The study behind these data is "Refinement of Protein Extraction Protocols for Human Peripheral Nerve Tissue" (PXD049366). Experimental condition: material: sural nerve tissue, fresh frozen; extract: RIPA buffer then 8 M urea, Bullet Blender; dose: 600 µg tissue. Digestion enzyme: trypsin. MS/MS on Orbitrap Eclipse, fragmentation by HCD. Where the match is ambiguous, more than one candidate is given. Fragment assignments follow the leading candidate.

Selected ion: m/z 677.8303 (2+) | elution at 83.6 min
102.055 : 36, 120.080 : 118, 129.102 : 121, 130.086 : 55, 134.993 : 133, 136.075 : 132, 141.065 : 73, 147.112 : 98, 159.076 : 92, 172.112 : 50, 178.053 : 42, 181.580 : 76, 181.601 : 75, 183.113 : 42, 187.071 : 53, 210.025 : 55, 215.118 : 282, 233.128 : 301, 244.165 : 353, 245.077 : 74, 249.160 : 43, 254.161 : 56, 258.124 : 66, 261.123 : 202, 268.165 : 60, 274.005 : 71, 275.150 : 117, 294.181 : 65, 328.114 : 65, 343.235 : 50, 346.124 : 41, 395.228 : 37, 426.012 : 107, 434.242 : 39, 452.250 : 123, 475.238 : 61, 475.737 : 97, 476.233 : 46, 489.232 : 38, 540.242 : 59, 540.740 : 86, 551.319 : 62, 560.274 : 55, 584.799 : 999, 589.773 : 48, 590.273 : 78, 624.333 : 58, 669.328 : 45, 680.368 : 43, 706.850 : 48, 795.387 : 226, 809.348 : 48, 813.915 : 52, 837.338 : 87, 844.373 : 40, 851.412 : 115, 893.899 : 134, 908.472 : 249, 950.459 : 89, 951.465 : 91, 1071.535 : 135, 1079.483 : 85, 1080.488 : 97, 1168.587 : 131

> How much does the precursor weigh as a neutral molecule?
Mass (neutral) 1353.646 Da, computed as (m/z − 1.00728) × 2.

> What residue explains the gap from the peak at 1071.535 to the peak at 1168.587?
Observed 97.052, residue mass 97.053, matched to proline (P).

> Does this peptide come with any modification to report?
Yes. The peptide carries the following: deamidation on Q2.

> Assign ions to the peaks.
147.112: y1 +K
294.181: y2 +F
395.228: y3 +T
452.250: y4 +G
551.319: y5 +V
795.387: y7 +DE
908.472: y8 +I
1071.535: y9 +Y
1168.587: y10 +P
584.799: y10^2
187.071: b2 +GQ(deam)
560.274: b5 +PYI
129.102: y1-18
130.086: y1-17
434.242: y4-18
159.076: a2
233.128: int(PY-28)
245.077: int(DE)
261.123: int(PY)
489.232: int(PYID)
102.055: imm(E)
120.080: imm(F)
136.075: imm(Y)

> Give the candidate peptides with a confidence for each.
GQ(deam)PYIDEVGTFK
Estimated confidence: 98%